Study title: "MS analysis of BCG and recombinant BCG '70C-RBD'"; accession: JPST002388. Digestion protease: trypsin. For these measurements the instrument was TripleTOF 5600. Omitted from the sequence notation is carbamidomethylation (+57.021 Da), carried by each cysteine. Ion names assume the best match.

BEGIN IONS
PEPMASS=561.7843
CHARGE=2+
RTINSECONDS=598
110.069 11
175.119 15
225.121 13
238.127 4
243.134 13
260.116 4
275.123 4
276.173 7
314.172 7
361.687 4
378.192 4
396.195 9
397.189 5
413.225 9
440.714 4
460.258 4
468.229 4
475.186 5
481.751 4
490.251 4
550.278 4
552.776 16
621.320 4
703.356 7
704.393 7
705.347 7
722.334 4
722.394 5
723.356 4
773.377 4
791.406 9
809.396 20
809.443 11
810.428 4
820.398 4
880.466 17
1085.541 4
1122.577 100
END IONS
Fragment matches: 110.069: Imm-H, 175.119: y1, 225.121: b2-18, 243.134: b2, 275.123: HH internal, 276.173: y2, 314.172: b3, 361.687: y6(2+), 396.195: y3-17, 413.225: y3, 440.714: y8(2+), 481.751: y9-17(2+), 490.251: y9(2+), 550.278: y4, 552.776: precursor-18(2+), 621.320: y5, 705.347: y6-17, 722.394: y6, 791.406: y7-18, 809.396: y7, 880.466: y8, 1122.577: precursor
Putative IDs:
  [Acetyl]-TVASTAHHTR | very strong
Molecular formula: C46H75N17O16 | Cleavages seen: 9 of 9 | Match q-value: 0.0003 | Order not shown by the fragments: none